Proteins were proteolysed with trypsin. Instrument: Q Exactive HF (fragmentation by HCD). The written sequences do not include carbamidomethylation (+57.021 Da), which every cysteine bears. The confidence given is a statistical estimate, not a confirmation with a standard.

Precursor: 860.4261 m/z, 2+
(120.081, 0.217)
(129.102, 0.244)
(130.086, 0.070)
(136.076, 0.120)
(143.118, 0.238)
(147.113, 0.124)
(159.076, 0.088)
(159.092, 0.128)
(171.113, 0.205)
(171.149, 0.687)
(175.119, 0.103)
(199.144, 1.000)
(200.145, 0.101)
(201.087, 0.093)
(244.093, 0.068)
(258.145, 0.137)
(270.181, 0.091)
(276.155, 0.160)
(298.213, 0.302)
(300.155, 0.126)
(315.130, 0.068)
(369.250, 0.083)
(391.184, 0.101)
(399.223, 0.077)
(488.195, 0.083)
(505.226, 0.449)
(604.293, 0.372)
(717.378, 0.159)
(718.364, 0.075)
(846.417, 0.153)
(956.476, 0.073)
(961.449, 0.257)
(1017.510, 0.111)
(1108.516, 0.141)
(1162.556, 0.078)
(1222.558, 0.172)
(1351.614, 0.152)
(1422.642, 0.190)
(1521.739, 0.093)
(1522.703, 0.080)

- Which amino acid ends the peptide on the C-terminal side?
  It is lysine (K).

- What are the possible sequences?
  VVVAENFDEIVNDEK - 99%

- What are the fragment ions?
  * 120.081 = imm. F
* 129.102 = y1-H2O
* 130.086 = y1-NH3
* 143.118 = VA-CO internal
* 147.113 = y1
* 171.113 = VA internal
* 171.149 = a2
* 199.144 = b2
* 200.145 = b2 M+1
* 201.087 = AE internal
* 244.093 = EN internal
* 258.145 = y2-H2O
* 270.181 = VVA internal
* 276.155 = y2
* 298.213 = b3
* 300.155 = VAE internal
* 315.130 = AEN internal
* 369.250 = b4
* 391.184 = y3
* 399.223 = VVAE internal
* 488.195 = y4-NH3
* 505.226 = y4
* 604.293 = y5
* 717.378 = y6
* 846.417 = y7
* 961.449 = y8
* 1108.516 = y9
* 1222.558 = y10
* 1351.614 = y11
* 1422.642 = y12

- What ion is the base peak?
  The signal at m/z 199.144 corresponds to b2, namely the first 2 residues (VV), charge 1+.

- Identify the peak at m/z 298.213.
  m/z 298.213 is assigned as b3, that is, the first 3 residues (VVV), charge 1+.